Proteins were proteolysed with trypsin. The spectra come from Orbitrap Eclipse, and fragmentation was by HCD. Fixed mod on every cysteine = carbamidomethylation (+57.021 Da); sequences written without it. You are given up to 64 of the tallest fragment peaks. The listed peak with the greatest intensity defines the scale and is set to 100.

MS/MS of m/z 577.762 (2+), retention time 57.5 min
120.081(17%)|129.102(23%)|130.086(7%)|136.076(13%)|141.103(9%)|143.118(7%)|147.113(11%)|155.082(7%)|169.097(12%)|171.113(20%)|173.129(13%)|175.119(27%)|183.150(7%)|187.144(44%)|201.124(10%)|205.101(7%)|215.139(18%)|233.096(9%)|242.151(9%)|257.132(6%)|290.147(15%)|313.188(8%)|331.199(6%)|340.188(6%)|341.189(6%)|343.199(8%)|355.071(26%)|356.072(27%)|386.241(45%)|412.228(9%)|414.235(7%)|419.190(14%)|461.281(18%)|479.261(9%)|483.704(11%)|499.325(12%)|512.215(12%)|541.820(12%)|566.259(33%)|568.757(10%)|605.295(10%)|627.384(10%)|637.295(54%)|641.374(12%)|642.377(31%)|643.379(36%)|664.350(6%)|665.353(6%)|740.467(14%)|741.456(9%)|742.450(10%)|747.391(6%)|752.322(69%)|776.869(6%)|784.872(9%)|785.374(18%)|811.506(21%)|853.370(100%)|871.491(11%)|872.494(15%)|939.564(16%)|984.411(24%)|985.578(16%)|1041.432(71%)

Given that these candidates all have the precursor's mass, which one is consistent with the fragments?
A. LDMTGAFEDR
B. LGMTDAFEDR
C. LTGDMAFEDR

Answer: B
Totals of matched b and y ions: 6 for A, 10 for B and 7 for C.

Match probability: 0.99
Ions assigned: y1 175.119 | y2 290.147 | y3 419.190 | y4 566.259 | y5 637.295 | y6 752.322 | y7 853.370 | y8 984.411 | y9 1041.432 | b2 171.113 | y8-H2O++ 483.704 | y9-H2O++ 512.215 | a2 143.118 | precursor-H2O++ 568.757 | internal MT-CO 205.101 | internal MT 233.096 | F immonium 120.081